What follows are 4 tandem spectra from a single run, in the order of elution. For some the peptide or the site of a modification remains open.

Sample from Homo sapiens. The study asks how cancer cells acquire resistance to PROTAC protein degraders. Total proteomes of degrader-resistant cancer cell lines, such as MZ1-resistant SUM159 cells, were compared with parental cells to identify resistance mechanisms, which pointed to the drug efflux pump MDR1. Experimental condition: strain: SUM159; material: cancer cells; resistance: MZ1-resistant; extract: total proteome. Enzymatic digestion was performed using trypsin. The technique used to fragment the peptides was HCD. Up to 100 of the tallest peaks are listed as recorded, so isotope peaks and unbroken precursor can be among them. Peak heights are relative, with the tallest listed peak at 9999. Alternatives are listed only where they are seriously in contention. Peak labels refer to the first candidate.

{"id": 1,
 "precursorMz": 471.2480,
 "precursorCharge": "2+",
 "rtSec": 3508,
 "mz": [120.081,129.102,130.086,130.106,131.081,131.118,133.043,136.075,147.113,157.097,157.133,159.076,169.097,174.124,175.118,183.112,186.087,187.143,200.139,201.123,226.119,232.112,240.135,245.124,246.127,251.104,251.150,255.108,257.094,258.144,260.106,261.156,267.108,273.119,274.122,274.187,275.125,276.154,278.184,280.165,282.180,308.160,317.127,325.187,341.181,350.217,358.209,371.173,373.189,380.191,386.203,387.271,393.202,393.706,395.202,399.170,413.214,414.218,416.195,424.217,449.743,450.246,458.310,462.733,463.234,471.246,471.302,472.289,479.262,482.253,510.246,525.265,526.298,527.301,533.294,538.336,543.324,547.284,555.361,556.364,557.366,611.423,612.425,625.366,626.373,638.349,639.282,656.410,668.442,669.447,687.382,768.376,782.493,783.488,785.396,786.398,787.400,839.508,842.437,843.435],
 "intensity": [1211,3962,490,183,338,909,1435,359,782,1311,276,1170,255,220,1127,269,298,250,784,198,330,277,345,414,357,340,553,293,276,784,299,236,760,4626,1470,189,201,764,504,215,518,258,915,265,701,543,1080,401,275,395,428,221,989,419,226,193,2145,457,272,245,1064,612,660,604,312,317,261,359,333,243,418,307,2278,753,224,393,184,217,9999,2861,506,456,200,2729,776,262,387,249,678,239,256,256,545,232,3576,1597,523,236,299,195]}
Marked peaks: no assignments
Match: unknown
Precursor neutral mass: 940.481 Da

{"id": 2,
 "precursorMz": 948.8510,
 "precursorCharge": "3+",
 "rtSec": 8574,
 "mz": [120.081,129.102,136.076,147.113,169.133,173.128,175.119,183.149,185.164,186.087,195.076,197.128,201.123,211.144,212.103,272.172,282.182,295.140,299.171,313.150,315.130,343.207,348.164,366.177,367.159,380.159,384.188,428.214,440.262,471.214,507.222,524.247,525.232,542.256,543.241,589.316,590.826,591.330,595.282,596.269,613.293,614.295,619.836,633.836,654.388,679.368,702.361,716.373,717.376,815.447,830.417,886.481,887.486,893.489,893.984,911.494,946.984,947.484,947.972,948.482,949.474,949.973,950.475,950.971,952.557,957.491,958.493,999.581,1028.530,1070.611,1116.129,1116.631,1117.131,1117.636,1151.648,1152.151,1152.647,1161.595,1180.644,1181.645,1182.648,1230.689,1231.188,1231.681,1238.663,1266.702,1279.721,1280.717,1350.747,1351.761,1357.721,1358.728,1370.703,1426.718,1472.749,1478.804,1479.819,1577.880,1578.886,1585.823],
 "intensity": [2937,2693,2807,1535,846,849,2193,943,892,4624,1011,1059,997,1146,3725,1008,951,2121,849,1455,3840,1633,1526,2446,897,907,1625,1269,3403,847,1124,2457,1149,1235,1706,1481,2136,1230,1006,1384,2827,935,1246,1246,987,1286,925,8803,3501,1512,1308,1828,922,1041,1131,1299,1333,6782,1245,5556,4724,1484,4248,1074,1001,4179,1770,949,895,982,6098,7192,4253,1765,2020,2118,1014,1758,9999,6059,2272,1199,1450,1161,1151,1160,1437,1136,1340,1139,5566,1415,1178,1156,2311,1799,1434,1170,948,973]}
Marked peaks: no assignments
Match: unidentified
Precursor neutral mass: 2843.531 Da

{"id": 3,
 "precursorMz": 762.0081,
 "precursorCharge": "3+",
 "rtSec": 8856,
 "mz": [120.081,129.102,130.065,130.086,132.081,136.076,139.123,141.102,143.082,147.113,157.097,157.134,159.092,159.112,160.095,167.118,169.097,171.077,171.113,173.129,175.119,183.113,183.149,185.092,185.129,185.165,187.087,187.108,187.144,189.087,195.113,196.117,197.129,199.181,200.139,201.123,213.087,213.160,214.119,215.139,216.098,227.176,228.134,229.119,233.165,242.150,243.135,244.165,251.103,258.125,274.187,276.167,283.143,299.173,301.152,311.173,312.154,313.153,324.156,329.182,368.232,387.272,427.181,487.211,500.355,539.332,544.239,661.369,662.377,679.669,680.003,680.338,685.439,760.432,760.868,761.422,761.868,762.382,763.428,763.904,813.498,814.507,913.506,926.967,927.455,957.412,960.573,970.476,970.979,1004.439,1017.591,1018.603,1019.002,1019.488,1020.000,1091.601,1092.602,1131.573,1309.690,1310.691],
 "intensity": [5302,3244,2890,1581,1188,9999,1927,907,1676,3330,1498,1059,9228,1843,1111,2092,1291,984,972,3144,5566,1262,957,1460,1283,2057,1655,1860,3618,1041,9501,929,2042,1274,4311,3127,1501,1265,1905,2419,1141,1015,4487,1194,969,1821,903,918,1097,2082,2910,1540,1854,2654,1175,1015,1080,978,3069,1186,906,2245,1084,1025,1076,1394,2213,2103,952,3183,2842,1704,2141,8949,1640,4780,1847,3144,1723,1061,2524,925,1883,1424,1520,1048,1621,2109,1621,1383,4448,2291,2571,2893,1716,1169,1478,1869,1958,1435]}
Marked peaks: no assignments
Match: none found
Precursor neutral mass: 2283.002 Da

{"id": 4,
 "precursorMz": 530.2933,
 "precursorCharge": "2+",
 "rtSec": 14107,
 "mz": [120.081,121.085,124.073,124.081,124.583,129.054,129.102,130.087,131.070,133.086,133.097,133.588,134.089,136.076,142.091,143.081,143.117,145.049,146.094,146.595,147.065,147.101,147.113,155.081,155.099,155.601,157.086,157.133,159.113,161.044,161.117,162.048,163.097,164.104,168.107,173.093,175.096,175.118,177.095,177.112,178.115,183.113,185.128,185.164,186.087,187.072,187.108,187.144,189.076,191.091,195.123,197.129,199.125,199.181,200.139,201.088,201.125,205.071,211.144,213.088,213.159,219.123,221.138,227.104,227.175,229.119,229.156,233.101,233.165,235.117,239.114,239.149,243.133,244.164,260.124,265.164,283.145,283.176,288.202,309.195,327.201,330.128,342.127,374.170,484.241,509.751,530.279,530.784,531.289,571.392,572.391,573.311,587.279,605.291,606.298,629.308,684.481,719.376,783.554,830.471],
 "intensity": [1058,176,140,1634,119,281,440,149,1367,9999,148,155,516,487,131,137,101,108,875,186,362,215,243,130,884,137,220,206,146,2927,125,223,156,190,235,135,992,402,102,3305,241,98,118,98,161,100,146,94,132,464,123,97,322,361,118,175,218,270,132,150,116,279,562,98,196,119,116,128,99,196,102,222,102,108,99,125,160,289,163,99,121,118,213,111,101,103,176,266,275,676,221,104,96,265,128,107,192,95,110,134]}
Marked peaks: no assignments
Match: unknown
Precursor neutral mass: 1058.572 Da